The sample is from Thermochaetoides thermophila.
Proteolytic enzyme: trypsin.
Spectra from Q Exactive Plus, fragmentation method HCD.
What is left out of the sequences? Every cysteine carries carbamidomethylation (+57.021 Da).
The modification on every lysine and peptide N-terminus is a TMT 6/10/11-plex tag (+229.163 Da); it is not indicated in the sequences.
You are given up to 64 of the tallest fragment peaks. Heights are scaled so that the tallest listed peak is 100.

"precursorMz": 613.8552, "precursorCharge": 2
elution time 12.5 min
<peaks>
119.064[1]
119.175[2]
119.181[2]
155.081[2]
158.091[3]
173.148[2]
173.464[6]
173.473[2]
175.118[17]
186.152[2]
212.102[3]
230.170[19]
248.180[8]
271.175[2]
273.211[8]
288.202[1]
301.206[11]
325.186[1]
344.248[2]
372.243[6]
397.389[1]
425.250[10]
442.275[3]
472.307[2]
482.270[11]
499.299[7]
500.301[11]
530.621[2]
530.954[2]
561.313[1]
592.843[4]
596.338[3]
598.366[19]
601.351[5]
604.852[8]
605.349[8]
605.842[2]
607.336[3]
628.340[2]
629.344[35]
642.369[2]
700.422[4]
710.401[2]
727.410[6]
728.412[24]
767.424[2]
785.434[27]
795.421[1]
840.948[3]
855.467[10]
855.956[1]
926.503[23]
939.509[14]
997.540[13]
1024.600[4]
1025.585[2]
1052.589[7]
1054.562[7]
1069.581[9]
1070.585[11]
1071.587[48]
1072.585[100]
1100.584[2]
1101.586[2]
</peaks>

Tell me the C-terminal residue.
Arginine, i.e. R.

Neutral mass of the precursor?
The calculation (m/z − 1.00728) × 2 returns 1225.696 Da.

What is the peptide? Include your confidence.
AAQEVGPGLR (confidence 0.99)

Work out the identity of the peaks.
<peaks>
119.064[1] none
119.175[2] none
119.181[2] none
155.081[2] GP internal
158.091[3] y1-NH3
173.148[2] none
173.464[6] none
173.473[2] none
175.118[17] y1
186.152[2] none
212.102[3] GPG internal
230.170[19] whole tag
248.180[8] none
271.175[2] y2-NH3
273.211[8] a1
288.202[1] y2
301.206[11] b1
325.186[1] GPGL internal
344.248[2] a2
372.243[6] b2
397.389[1] none
425.250[10] y4-NH3
442.275[3] y4
472.307[2] a3
482.270[11] y5-NH3
499.299[7] y5
500.301[11] b3
530.621[2] none
530.954[2] none
561.313[1] none
592.843[4] none
596.338[3] none
598.366[19] y6
601.351[5] a4
604.852[8] p-H2O++
605.349[8] p-H2O++ isotope
605.842[2] none
607.336[3] none
628.340[2] none
629.344[35] b4
642.369[2] none
700.422[4] a5
710.401[2] b5-H2O
727.410[6] y7
728.412[24] b5
767.424[2] b6-H2O
785.434[27] b6
795.421[1] none
840.948[3] none
855.467[10] y8
855.956[1] none
926.503[23] y9
939.509[14] b8
997.540[13] none
1024.600[4] a9
1025.585[2] none
1052.589[7] b9
1054.562[7] none
1069.581[9] none
1070.585[11] none
1071.587[48] none
1072.585[100] none
1100.584[2] none
1101.586[2] none
</peaks>

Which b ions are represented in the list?
b1, b2, b3, b4, b5, b6, b8 and b9.

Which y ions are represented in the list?
y1, y2, y4, y5, y6, y7, y8 and y9.